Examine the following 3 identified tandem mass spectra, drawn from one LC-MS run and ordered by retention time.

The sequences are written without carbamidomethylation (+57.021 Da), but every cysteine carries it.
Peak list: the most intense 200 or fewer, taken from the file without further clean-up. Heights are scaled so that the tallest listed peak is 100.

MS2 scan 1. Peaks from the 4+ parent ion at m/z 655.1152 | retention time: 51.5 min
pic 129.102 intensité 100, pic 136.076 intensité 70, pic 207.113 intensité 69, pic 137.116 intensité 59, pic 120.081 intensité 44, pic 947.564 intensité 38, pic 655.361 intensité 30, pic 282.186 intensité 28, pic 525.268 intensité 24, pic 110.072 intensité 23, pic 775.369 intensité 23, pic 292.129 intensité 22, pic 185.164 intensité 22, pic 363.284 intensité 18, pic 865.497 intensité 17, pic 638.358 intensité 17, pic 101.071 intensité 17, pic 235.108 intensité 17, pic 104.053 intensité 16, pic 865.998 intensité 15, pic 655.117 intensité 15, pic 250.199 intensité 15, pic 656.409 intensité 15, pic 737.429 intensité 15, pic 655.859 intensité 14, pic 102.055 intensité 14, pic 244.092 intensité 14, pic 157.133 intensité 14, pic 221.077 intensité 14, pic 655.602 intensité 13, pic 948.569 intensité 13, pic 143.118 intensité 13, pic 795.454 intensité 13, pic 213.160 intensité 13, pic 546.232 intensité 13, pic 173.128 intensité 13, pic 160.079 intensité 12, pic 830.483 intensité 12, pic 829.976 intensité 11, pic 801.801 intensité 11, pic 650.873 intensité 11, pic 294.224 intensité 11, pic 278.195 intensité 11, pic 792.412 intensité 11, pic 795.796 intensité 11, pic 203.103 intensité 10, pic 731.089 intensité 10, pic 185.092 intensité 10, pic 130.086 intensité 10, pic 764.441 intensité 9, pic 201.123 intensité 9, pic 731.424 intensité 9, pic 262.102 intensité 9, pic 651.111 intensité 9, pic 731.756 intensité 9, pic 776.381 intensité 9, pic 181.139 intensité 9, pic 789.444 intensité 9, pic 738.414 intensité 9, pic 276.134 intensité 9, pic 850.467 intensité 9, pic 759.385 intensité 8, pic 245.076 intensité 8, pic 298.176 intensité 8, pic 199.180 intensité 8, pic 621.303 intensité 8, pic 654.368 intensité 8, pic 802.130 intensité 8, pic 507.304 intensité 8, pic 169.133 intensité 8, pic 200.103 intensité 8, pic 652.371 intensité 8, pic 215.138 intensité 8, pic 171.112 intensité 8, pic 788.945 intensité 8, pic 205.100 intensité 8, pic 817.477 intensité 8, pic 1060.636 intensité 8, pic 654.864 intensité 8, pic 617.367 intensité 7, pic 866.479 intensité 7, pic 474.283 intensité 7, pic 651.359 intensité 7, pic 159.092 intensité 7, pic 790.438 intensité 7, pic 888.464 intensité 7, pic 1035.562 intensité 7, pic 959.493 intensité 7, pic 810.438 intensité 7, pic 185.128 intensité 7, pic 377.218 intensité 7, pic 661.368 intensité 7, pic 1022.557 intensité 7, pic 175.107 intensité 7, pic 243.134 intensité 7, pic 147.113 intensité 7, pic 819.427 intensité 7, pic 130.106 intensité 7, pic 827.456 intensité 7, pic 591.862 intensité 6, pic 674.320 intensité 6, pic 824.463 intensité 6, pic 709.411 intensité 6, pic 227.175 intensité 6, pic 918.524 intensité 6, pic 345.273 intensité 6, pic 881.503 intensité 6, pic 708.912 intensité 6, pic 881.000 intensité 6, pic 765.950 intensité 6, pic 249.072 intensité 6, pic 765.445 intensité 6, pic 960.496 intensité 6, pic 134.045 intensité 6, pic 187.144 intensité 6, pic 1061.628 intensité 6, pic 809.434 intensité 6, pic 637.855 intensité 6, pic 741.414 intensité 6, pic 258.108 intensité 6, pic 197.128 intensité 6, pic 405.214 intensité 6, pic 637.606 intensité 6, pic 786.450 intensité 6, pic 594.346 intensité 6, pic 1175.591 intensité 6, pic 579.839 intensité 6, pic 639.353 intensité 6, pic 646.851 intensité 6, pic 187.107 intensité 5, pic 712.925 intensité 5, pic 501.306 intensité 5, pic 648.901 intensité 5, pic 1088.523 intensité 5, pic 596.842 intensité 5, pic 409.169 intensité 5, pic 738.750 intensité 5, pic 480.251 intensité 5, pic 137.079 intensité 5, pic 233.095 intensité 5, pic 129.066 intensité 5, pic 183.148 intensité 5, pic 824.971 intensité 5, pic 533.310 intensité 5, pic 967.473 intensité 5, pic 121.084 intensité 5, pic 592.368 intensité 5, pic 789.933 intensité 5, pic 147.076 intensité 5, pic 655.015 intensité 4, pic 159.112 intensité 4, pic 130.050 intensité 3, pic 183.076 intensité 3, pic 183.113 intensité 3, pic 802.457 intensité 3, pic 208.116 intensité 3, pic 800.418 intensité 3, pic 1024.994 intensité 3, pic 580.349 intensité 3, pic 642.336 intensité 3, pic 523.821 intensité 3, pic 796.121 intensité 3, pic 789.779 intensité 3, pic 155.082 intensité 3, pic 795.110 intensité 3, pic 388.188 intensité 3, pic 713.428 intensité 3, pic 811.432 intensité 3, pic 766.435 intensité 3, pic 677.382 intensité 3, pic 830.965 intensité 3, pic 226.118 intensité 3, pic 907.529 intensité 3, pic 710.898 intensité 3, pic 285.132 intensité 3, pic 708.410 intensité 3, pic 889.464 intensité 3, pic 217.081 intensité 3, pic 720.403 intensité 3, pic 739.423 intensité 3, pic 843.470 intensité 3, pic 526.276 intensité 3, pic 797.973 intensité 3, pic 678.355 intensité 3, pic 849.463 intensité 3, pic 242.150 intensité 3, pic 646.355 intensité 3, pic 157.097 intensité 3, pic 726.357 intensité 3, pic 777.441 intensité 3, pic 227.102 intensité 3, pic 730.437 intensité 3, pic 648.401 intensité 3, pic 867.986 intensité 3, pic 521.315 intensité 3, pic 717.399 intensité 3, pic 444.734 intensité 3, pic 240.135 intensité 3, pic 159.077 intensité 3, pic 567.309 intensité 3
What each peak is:
- y1, 134.05
- y2, 262.10
- y3, 409.17
- y4, 546.23
- y5, 674.32
- y6, 775.37
- y6++, 388.19
- y7, 888.46
- y7++, 444.73
- y8, 959.49
- y8++, 480.25
- y9, 1088.52
- y14++, 850.47
- y14+++, 567.31
- y19+++, 738.41
- y21+++, 795.11
- y22+++, 849.46
- b2, 235.11
- b3, 292.13
- b4, 405.21
- b5, 533.31
- b10++, 523.82
- b12++, 652.37
- b13++, 708.91
- b15++, 829.98
- b16++, 865.50
- y2-H2O, 244.09
- y2-NH3, 245.08
- a2, 207.11
- a4, 377.22
- parent++++, 655.12
- immonium Q, 101.07
- immonium E, 102.06
- immonium H, 110.07
- immonium F, 120.08
- immonium Y, 136.08
- immonium F iso1, 121.08
- immonium Y iso1, 137.08
- a2 iso1, 208.12
- b13++ iso1, 709.41
- y19+++ iso1, 738.75
- b15++ iso1, 830.48
- b16++ iso1, 866.00
- y7 iso1, 889.46
- y8 iso1, 960.50
Best hit: AYGLKSGLKKQELLEALTKHFQD
Confidence in the match: 99%
Precursor mass error: +1.6 ppm
Matched intensity: 30%
Bond coverage: 18 of 22
Taxon: Homo sapiens
Observed mass: 2616.432 Da

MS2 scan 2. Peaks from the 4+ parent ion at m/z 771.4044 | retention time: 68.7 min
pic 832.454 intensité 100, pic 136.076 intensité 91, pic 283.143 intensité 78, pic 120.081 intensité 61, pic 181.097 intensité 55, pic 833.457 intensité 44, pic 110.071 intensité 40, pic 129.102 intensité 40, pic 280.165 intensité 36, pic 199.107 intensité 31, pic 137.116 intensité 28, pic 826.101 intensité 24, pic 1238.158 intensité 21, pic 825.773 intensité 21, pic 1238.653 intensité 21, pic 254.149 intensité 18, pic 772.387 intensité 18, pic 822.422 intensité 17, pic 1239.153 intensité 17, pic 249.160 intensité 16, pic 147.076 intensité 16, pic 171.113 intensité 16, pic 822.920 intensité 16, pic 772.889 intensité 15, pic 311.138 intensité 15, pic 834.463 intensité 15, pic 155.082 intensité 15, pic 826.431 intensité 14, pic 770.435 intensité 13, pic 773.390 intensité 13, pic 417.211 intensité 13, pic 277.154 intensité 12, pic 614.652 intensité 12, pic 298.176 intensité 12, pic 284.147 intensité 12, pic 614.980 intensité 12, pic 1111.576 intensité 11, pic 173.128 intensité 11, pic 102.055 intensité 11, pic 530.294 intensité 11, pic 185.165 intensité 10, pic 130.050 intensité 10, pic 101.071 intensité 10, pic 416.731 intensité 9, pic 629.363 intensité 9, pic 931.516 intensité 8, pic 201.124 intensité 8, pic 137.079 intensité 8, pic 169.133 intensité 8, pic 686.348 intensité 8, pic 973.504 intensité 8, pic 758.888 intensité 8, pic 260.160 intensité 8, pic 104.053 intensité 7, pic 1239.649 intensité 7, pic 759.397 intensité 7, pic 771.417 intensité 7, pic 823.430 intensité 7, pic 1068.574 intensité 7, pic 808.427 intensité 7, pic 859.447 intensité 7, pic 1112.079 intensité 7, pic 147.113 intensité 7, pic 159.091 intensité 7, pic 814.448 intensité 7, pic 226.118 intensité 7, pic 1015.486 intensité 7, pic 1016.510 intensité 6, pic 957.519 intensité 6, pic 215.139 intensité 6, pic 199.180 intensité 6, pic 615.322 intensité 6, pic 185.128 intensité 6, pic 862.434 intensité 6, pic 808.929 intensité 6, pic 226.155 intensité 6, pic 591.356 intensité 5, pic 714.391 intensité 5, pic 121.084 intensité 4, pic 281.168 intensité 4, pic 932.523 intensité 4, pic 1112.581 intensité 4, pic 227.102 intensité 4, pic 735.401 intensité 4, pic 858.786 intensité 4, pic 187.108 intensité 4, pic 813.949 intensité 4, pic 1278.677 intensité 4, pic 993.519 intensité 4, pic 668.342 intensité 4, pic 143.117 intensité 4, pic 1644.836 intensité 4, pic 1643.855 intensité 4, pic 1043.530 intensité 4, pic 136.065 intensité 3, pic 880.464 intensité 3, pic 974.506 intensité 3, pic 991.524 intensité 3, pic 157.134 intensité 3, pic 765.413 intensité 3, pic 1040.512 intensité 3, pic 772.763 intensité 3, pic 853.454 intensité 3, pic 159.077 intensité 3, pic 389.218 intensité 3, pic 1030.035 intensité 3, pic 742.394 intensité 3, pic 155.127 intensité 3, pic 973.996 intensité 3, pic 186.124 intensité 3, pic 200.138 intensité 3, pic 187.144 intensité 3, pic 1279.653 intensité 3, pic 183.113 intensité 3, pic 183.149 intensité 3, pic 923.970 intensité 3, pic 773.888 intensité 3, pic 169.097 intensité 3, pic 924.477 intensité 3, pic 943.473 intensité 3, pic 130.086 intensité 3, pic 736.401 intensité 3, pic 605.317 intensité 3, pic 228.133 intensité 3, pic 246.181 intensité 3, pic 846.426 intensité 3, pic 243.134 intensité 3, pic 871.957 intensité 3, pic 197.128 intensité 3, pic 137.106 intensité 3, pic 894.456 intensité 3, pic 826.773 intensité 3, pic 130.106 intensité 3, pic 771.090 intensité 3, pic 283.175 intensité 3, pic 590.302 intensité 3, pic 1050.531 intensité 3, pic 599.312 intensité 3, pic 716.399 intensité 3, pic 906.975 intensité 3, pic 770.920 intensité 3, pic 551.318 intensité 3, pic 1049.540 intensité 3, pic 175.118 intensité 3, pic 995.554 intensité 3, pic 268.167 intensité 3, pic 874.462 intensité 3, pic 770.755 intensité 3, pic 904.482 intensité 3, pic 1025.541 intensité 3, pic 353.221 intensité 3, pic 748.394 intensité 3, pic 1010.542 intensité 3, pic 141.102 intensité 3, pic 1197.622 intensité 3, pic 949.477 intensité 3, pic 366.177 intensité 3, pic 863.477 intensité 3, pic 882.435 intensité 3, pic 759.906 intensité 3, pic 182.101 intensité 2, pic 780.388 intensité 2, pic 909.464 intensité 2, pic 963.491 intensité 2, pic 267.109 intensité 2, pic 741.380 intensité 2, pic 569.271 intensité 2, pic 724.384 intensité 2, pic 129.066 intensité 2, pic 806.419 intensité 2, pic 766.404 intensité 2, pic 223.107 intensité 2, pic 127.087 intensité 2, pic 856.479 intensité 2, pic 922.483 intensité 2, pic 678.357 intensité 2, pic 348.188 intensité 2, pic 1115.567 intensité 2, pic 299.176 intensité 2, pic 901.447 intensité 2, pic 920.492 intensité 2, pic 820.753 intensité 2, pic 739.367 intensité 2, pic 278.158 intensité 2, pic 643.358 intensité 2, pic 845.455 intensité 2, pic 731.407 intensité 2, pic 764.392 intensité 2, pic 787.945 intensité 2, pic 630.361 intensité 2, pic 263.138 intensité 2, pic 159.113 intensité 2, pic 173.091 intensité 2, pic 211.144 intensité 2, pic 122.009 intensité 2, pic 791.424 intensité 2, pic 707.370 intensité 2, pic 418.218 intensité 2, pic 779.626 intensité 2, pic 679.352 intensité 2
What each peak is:
- y1, 147.11
- y2, 246.18
- y5, 591.36
- y7, 735.40
- y8, 832.45
- y8++, 416.73
- y9, 931.52
- y10, 1068.57
- y11, 1197.62
- y11++, 599.31
- y16++, 880.46
- y17++, 923.97
- y18++, 973.50
- y19++, 1030.04
- y20++, 1111.58
- y20+++, 741.38
- y23++, 1238.16
- y23+++, 825.77
- y24+++, 858.79
- b2, 311.14
- b17++, 943.47
- y1-H2O, 129.10
- y1-NH3, 130.09
- y8-H2O, 814.45
- y24-H2O++, 1278.68
- b5-H2O, 590.30
- a2, 283.14
- int PG-CO, 127.09
- int PG, 155.08
- int VS-CO, 159.11
- int VS-H2O, 169.10
- int VP-CO, 169.13
- int PT-CO, 171.11
- int TV-CO, 173.13
- int PT-H2O, 181.10
- int TV-H2O, 183.11
- int VS, 187.11
- int VP, 197.13
- int PT, 199.11
- int TV, 201.12
- int YI-CO, 249.16
- int VPG, 254.15
- int VY, 263.14
- int EH, 267.11
- int YI, 277.15
- int PTV-H2O, 280.17
- int PTV, 298.18
- int FTV, 348.19
- int EHV, 366.18
- int PGVY, 417.21
- int PGVYI, 530.29
- int PTVPGV, 551.32
- int PGVYIV, 629.36
- immonium E, 102.06
- immonium H, 110.07
- immonium F, 120.08
- immonium Y, 136.08
- immonium F iso1, 121.08
- y1-H2O iso1, 130.11
- immonium Y iso1, 137.08
- int PT-H2O iso1, 182.10
- int YI iso1, 278.16
- int PTV-H2O iso1, 281.17
- a2 iso1, 284.15
- int PTV iso1, 299.18
- int PGVY iso1, 418.22
- int PGVYIV iso1, 630.36
- y7 iso1, 736.40
- y23+++ iso1, 826.10
- y23+++ iso2, 826.43
- y23+++ iso3, 826.77
- y8 iso1, 833.46
- y8 iso2, 834.46
- y17++ iso1, 924.48
- y9 iso1, 932.52
- y20++ iso1, 1112.08
- y20++ iso2, 1112.58
- y23++ iso1, 1238.65
- y23++ iso2, 1239.15
- y23++ iso3, 1239.65
Best hit: YFPTVPGVYIVSTKFADEHVPGSPFTVK
Confidence in the match: 99%
Precursor mass error: +1.1 ppm
Matched intensity: 66%
Bond coverage: 16 of 27
Taxon: Homo sapiens
Observed mass: 3081.588 Da

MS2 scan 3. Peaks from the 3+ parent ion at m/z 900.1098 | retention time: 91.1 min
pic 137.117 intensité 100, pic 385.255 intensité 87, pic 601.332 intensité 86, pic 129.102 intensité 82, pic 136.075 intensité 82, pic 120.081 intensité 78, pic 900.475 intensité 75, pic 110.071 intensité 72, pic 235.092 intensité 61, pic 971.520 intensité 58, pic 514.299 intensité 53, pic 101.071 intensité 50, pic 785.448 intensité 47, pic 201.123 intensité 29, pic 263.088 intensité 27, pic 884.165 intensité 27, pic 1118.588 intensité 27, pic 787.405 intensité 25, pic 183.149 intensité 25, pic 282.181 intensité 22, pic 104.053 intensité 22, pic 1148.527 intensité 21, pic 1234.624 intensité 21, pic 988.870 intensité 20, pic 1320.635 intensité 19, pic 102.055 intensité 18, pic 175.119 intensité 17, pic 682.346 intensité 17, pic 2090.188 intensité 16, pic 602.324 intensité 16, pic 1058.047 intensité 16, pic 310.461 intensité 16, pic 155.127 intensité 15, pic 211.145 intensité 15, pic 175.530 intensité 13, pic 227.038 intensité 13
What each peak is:
- y1, 175.12
- y3, 385.26
- y4, 514.30
- y5, 601.33
- y7, 785.45
- y9, 971.52
- y10, 1118.59
- y12, 1320.64
- b7, 787.41
- b10-H2O, 1148.53
- int PL-CO, 183.15
- int LS, 201.12
- int PL, 211.15
- immonium Q, 101.07
- immonium E, 102.06
- immonium F, 120.08
- immonium Y, 136.08
Best hit: PEATQFIEYSVLSDFADALSEPLR
Confidence in the match: 90%
Precursor mass error: -3.6 ppm
Matched intensity: 53%
Bond coverage: 9 of 23
Taxon: Homo sapiens
Observed mass: 2697.308 Da

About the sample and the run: Origin (species): Homo sapiens. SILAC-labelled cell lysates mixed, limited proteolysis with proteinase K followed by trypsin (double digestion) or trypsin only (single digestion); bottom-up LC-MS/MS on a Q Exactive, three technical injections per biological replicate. Sample conditions: material: cell lysate; method: SILAC, Q Exactive; silac pair: MCF-10A vs MCF-7. Fragmentation type: HCD.